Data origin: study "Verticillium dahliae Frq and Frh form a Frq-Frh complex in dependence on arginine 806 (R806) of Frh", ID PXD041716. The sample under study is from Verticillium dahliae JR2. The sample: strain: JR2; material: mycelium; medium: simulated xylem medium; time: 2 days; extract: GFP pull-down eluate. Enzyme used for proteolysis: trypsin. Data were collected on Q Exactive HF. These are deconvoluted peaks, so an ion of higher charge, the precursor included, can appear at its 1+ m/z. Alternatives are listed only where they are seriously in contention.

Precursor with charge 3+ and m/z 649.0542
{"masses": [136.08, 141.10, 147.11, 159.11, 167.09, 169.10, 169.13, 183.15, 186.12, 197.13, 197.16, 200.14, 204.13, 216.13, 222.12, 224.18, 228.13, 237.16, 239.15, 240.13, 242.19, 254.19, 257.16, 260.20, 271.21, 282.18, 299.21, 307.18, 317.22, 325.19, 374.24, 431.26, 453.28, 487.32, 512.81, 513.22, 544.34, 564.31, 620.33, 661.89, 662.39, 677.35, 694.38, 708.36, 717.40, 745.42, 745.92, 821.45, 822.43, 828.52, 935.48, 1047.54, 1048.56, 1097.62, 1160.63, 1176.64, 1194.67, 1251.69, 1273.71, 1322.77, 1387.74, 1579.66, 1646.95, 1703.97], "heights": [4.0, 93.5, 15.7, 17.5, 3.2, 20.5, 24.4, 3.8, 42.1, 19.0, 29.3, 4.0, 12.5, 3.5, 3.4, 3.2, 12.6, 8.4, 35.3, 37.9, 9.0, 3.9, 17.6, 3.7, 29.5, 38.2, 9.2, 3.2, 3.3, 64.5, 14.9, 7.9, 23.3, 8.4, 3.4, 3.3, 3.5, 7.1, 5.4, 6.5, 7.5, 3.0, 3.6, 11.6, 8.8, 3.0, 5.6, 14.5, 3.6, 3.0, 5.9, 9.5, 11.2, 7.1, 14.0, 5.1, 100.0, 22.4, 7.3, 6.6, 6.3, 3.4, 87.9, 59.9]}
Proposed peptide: (+57.02)-KIPVQKPGPDEVLINIK (75%); else K(+57.02)IPVQKPGPDEVLINIK (15%)
The doubt is over which residue is modified.
From protein: alcohol dehydrogenase (BJF96_g4110, A0A2J8CIU0)
Protein positions: 25-41
Taxon: Verticillium dahliae
Fragment annotation, taking the likeliest candidate: b2-H2O++ = 141.10; y1 = 147.11; int(PV-CO) = 169.13; b1 = 186.12; int(PV) = 197.13; int(VQ-CO) = 200.14; int(VQ) = 228.13; y2-H2O = 242.19; int(QK) = 257.16; y2 = 260.20; a2 = 271.21; b2-NH3 = 282.18; b2 = 299.21; int(PVQ) = 325.19; y3 = 374.24; b8++ = 453.28; y4 = 487.32; y12++ = 661.89; y13-NH3++ = 717.40; y7 = 828.52; y10 = 1097.62; y11 = 1194.67; y12 = 1322.77; y15 = 1646.95